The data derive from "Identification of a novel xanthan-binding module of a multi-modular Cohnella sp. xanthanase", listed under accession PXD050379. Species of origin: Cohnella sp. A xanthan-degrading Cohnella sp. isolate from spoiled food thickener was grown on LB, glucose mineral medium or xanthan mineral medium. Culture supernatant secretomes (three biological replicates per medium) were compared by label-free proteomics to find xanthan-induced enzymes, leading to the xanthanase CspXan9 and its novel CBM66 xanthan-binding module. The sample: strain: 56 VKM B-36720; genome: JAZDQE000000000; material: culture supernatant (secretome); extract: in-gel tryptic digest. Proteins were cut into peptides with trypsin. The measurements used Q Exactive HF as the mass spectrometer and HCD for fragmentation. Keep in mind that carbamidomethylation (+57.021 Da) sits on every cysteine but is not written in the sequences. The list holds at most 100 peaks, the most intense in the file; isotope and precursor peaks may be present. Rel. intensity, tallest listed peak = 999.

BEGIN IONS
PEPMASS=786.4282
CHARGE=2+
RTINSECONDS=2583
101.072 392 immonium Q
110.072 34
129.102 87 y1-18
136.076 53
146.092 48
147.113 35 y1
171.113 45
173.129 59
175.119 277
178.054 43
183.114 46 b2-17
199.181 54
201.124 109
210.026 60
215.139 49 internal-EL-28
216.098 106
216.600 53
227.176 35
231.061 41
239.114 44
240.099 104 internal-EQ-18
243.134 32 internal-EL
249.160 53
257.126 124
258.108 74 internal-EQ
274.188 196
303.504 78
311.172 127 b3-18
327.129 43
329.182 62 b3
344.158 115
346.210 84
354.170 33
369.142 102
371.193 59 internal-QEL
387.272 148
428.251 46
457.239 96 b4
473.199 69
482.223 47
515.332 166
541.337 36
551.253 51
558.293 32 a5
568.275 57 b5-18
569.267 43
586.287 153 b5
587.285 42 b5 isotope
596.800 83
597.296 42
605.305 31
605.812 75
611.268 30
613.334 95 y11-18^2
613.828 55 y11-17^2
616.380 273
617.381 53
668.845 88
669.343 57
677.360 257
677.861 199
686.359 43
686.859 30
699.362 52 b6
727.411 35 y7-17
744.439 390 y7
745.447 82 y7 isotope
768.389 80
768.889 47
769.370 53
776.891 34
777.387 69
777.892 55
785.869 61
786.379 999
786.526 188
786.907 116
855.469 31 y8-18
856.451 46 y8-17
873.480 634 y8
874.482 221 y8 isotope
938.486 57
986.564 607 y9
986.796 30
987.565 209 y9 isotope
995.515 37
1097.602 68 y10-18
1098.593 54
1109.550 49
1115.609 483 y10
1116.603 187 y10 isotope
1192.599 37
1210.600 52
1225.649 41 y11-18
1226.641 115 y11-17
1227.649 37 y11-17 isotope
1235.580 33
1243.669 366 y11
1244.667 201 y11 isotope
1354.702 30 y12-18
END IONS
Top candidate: AKEQELEAALQ[Deamidated]RGK
Assignment confidence: 0.70